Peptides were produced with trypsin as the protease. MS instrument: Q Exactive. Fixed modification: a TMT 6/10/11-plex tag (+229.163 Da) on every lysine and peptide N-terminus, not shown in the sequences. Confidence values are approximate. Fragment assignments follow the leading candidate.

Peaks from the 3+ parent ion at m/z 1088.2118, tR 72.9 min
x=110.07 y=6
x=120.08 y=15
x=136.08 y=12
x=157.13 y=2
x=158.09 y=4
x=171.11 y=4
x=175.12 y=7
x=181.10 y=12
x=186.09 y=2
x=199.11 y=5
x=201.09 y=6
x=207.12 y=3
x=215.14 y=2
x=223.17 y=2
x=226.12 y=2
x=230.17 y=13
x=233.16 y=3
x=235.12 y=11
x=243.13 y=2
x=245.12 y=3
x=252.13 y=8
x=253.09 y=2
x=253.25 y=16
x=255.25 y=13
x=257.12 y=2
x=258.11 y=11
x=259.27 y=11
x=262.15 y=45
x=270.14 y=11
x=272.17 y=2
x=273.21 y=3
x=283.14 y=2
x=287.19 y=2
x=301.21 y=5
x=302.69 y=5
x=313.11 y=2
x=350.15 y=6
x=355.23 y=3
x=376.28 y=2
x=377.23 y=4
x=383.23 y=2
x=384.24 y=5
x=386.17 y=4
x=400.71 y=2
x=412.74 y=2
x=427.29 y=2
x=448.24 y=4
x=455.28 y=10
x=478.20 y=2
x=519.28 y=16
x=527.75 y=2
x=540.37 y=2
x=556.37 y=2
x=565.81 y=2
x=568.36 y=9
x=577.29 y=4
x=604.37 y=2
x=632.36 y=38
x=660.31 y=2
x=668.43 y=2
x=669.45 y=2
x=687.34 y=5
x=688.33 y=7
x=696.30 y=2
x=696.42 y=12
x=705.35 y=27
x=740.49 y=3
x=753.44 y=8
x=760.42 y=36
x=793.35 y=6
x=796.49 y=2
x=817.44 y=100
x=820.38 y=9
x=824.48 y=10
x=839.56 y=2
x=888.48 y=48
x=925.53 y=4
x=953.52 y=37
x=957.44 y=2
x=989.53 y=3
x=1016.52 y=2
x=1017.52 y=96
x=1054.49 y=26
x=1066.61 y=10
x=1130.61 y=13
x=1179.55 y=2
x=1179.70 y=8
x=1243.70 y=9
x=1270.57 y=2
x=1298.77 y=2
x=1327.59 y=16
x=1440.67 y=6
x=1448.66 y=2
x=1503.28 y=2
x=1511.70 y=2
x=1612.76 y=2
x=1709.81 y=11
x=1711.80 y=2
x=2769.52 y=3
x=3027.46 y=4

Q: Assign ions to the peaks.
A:
ion	m/z
b6	817.44
b8	1017.52
b7	888.48
y2	262.15
b4	632.36
b8-CH4SO	953.52
b5	760.42
y6	705.35
y9	1054.49
b3	519.28
y12	1327.59
imm F	120.08
whole tag	230.17
b9	1130.61
b5-CH4SO	696.42
int. PT-H2O	181.10
imm Y	136.08
int. GAE	258.11
int. PH	235.12
y16	1709.81
int. PTA	270.14
b9-CH4SO	1066.61
b3-CH4SO	455.28
b7-CH4SO	824.48
b4-CH4SO	568.36
y7	820.38
b10	1243.70
b6-CH4SO	753.44
int. PTA-H2O	252.13
b10-CH4SO	1179.70
y6-NH3	688.33
y1	175.12
int. AE	201.09
imm H	110.07
y13	1440.67
int. PHD	350.15
int. PT	199.11
b2-CH4SO	384.24
b1	301.21
y6-H2O	687.34
y1-NH3	158.09
b2	448.24
y5	577.29
int. QGAE	386.17
int. IG	171.11
a8	989.53
y2-NH3	245.12
a1	273.21
int. PH-CO	207.12
y9 2+	527.75
int. PHDQ	478.20
y11	1270.57
a4	604.37
int. EI	243.13
y8	957.44
int. QGA	257.12
int. HD	253.09
int. EI-CO	215.14
int. QG	186.09
y15	1612.76
y14	1511.70
int. PTAI	383.23

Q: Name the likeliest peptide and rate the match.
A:
- AM[Oxidation]ALQGAEILFYPTAIGSEPHDQSIDSR	0.99

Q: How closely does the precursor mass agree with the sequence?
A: From the calculated m/z, 1088.2132, an error of -1.3 ppm follows.

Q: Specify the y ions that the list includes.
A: y1, y2, y5, y6, y7, y8, y9, y11, y12, y13, y14, y15 and y16.